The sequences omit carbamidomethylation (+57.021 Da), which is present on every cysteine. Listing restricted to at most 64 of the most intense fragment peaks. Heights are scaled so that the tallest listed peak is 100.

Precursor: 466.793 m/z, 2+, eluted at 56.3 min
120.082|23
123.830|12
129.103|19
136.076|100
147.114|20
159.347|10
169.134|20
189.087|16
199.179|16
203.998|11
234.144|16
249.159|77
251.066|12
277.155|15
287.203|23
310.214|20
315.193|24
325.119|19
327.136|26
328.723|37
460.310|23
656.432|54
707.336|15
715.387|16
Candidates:
1) YLPVLISK, 98%
Modified residues: none; Chemical formula: C46H77N9O11; Theoretical neutral mass: 931.5743 Da; Cleavages seen: 4 of 7; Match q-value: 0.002; From protein: Sulfite reductase [NADPH] subunit beta (AO090012000271, Q2UD90); Observed mass: 931.571 Da; Order taken from the database: Y1-L2, P3-V4
Fragment ions: 129.103: y1-H2O | 136.076: immonium Y | 147.114: y1 | 234.144: y2 | 249.159: a2 | 277.155: b2 | 310.214: int LPV | 328.723: y6++ | 460.310: y4 | 656.432: y6

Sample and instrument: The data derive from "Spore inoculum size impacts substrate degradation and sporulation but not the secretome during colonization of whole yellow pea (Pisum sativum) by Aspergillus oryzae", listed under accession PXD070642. Species in the dataset: Lathyrus oleraceus and Aspergillus oryzae RIB40. Conditions of this sample: material: aqueous extract of colonized pea; time: 7 days; medium: whole yellow pea (solid-state fermentation). For digestion, trypsin was used. Instrument used: Orbitrap Exploris 480.